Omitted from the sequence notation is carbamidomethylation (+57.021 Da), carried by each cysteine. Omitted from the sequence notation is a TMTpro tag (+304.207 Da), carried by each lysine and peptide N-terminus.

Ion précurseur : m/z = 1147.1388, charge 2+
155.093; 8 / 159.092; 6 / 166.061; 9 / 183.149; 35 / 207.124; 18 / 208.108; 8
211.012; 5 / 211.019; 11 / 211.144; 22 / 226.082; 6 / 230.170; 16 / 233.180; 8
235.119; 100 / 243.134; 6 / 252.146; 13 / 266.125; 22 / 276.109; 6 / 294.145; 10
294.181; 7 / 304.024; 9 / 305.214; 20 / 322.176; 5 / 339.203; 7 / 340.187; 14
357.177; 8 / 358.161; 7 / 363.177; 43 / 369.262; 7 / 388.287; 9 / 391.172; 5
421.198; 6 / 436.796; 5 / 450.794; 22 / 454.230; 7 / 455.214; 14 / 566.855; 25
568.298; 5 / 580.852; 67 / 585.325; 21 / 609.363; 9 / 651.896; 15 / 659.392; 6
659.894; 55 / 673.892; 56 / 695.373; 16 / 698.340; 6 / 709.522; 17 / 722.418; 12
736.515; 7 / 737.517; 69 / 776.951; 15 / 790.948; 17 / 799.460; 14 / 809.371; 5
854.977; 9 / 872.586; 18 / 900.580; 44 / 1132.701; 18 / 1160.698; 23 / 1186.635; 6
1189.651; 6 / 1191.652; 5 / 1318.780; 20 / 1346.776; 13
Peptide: KYPYWPHQPIENL [0.98]
Mods: only the fixed ones; Chemical formula: C98[13C]14H163N21[15N]4O26; Backbone bonds with an ion: 7 of 12; Precursor neutral mass: 2292.263 Da
Peak identities: b1 at 737.517, b2 at 900.580, internal PHQ at 363.177, b4 at 1160.698, y5 at 585.325, a5 at 1318.780, tag ion at 305.214, a4 at 1132.701, a2 at 872.586, a1 at 709.522, b7^2 at 790.948, y6-H2O at 695.373, internal PIE at 340.187, b5 at 1346.776, b6^2 at 722.418, b8^2 at 854.977, y3-H2O at 357.177, internal PIEN at 454.230, y3-NH3 at 358.161, internal QPI at 339.203, imm W at 159.092, internal WPH at 421.198, internal PIE-H2O at 322.176, internal PYWPHQ at 809.371, y5-NH3 at 568.298

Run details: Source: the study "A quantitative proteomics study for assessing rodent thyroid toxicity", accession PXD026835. Derived from Rattus norvegicus. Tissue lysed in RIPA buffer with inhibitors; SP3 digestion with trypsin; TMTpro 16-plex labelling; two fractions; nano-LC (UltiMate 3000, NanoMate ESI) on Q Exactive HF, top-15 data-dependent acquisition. Experimental condition: strain: Wistar (RjHan:WI), male; material: liver; fraction: 1. The protein sample was treated with trypsin for digestion. Note that the data were acquired on Q Exactive HF with HCD fragmentation.